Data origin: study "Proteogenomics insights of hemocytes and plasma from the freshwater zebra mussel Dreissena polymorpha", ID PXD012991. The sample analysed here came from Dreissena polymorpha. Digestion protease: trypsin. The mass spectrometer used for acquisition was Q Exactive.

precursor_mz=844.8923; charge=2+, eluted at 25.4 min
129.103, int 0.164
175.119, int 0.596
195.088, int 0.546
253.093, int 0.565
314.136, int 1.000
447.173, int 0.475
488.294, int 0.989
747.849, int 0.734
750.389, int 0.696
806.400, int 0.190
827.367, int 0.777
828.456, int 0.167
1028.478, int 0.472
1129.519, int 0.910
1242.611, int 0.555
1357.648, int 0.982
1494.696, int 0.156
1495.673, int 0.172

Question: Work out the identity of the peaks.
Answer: 175.119 y1 +R, 488.294 y4 +GKQ, 750.389 y6 +FD, 1028.478 y8 +YD, 1129.519 y9 +T, 1242.611 y10 +I, 1357.648 y11 +D, 1494.696 y12 +H, 747.849 y12++, 195.088 b2 +GH, 447.173 b4 +HD, 314.136 b3-H2O, 253.093 int HD

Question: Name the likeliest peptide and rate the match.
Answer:
#1 GHHDITYDFDGKQR, probability 0.99

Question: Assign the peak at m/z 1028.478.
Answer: m/z 1028.478 is identified as y8, representing the last 8 residues (YDFDGKQR), charge 1+.